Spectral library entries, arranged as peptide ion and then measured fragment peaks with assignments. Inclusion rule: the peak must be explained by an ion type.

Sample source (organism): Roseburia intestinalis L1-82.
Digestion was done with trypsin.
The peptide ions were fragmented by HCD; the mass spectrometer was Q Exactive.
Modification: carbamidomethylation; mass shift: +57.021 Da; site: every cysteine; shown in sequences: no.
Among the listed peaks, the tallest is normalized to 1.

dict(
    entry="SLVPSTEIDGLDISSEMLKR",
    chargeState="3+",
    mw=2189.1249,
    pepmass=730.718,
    peakList={
    157.097: (0.084, "internal PS-CO"),
    158.092: (0.055, "y1-NH3"),
    167.081: (0.071, "internal PS-H2O"),
    169.133: (0.032, "internal VP-CO"),
    171.113: (0.074, "internal GL"),
    173.128: (0.921, "a2"),
    175.119: (0.205, "y1"),
    183.113: (0.027, "b2-H2O"),
    185.092: (0.129, "internal PS"),
    185.165: (0.028, "internal LV-CO"),
    197.128: (0.048, "internal VP"),
    201.123: (1.000, "b2"),
    203.102: (0.037, "internal TE-CO"),
    213.087: (0.033, "internal TE-H2O"),
    213.160: (0.025, "internal LV"),
    215.139: (0.048, "internal EI-CO"),
    229.118: (0.041, "internal ID"),
    231.097: (0.109, "internal TE"),
    243.134: (0.043, "internal EI"),
    268.129: (0.128, "internal PST-H2O"),
    286.139: (0.106, "internal PST"),
    300.119: (0.066, "internal STE-H2O"),
    300.191: (0.096, "b3"),
    303.214: (0.057, "y2"),
    318.129: (0.045, "internal STE"),
    344.181: (0.024, "internal TEI"),
    401.166: (0.054, "internal DGLD"),
    415.182: (0.301, "internal PSTE"),
    416.297: (0.062, "y3"),
    425.726: (0.031, "y7^2+"),
    482.266: (0.048, "y8^2+"),
    528.266: (0.103, "internal PSTEI"),
    539.782: (0.031, "y9^2+"),
    547.339: (0.089, "y4"),
    624.834: (0.058, "y11^2+"),
    630.987: (0.088, "y17^3+"),
    643.293: (0.146, "internal PSTEID"),
    676.380: (0.054, "y5"),
    682.350: (0.061, "y12^2+"),
    738.890: (0.079, "y13^2+"),
    763.413: (0.159, "y6"),
    803.413: (0.038, "y14^2+"),
    850.444: (0.408, "y7"),
    853.935: (0.087, "y15^2+"),
    897.450: (0.091, "y16^2+"),
    936.972: (0.031, "y17-H2O^2+"),
    937.469: (0.060, "y17-NH3^2+"),
    945.977: (0.264, "y17^2+"),
    963.529: (0.196, "y8"),
    995.514: (0.024, "y18^2+"),
    1078.556: (0.264, "y9"),
    1191.643: (0.057, "y10"),
    1248.661: (0.257, "y11"),
    1363.689: (0.298, "y12"),
    1476.774: (0.096, "y13"),
    1605.812: (0.032, "y14")
}
)
Match confidence: 0.99

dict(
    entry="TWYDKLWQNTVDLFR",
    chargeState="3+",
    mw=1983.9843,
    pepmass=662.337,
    peakList={
    158.092: (0.032, "y1-NH3"),
    159.091: (0.329, "W immonium"),
    173.128: (0.072, "internal TV-CO"),
    175.119: (0.185, "y1"),
    201.123: (0.053, "internal TV"),
    229.118: (0.063, "internal DL"),
    244.129: (0.112, "internal DK"),
    260.139: (1.000, "a2"),
    270.124: (0.046, "b2-H2O"),
    279.098: (0.042, "internal YD"),
    288.134: (0.459, "b2"),
    300.170: (0.039, "internal LW"),
    305.160: (0.054, "y2-NH3"),
    322.188: (0.077, "y2"),
    357.213: (0.050, "internal DKL"),
    407.192: (0.102, "internal YDK"),
    435.271: (0.347, "y3"),
    520.276: (0.287, "internal YDKL"),
    550.298: (0.288, "y4"),
    649.366: (0.207, "y5"),
    710.390: (0.051, "y11^2+"),
    710.892: (0.057, "y11^2+ isotope"),
    750.414: (0.171, "y6"),
    767.903: (0.028, "y12^2+"),
    807.403: (0.035, "b6"),
    840.925: (0.059, "y13-NH3^2+"),
    846.447: (0.030, "y7-H2O"),
    847.429: (0.055, "y7-NH3"),
    849.436: (0.206, "y13^2+"),
    864.456: (0.309, "y7"),
    992.515: (0.214, "y8"),
    1161.575: (0.067, "y9-NH3"),
    1178.594: (0.396, "y9"),
    1291.680: (0.167, "y10")
}
)
Match confidence: 0.99

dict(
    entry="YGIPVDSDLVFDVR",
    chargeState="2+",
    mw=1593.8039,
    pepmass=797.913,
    peakList={
    120.081: (0.293, "F immonium"),
    136.076: (0.214, "Y immonium"),
    175.119: (0.203, "y1"),
    193.097: (0.049, "a2"),
    221.092: (0.278, "b2"),
    274.187: (1.000, "y2"),
    312.155: (0.290, "internal PVD"),
    334.176: (0.038, "b3"),
    389.214: (0.058, "y3"),
    399.186: (0.069, "internal PVDS"),
    514.214: (0.137, "internal PVDSD"),
    536.283: (0.115, "y4"),
    627.301: (0.082, "internal PVDSDL"),
    631.324: (0.235, "y11^2+"),
    635.351: (0.129, "y5"),
    748.435: (0.181, "y6"),
    863.463: (0.115, "y7"),
    950.494: (0.272, "y8"),
    1065.521: (0.643, "y9"),
    1164.589: (0.209, "y10"),
    1261.642: (0.596, "y11")
}
)
Match confidence: 0.99

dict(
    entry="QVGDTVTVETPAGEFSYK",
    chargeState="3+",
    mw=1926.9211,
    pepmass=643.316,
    peakList={
    136.076: (0.326, "Y immonium"),
    147.113: (0.326, "y1"),
    199.108: (0.217, "y3^2+"),
    200.139: (0.253, "a2"),
    211.107: (0.128, "b2-NH3"),
    226.118: (0.204, "internal PAG"),
    228.134: (0.129, "b2"),
    256.092: (0.099, "internal GDT-H2O"),
    272.124: (0.105, "internal VGD"),
    274.103: (0.106, "internal GDT"),
    310.176: (0.152, "y2"),
    327.165: (0.104, "internal TPAG"),
    330.165: (0.105, "internal TVE"),
    355.161: (0.315, "internal PAGE"),
    373.172: (0.094, "internal VGDT"),
    382.172: (0.075, "b4-H2O"),
    397.208: (0.198, "y3"),
    449.719: (0.520, "y8^2+"),
    483.220: (0.101, "b5-H2O"),
    484.202: (0.162, "b5-NH3"),
    501.230: (0.093, "b5"),
    544.276: (0.228, "y4"),
    582.289: (0.108, "b6-H2O"),
    589.260: (0.082, "internal PAGEFS"),
    600.301: (0.095, "b6"),
    683.334: (0.331, "b7-H2O"),
    701.348: (0.120, "b7"),
    730.340: (0.382, "y6"),
    782.399: (0.090, "b8-H2O"),
    801.376: (0.394, "y7"),
    898.430: (1.000, "y8"),
    911.450: (0.083, "b9-H2O"),
    999.477: (0.198, "y9"),
    1110.508: (0.106, "y10-H2O"),
    1128.517: (0.091, "y10")
}
)
Match confidence: 0.99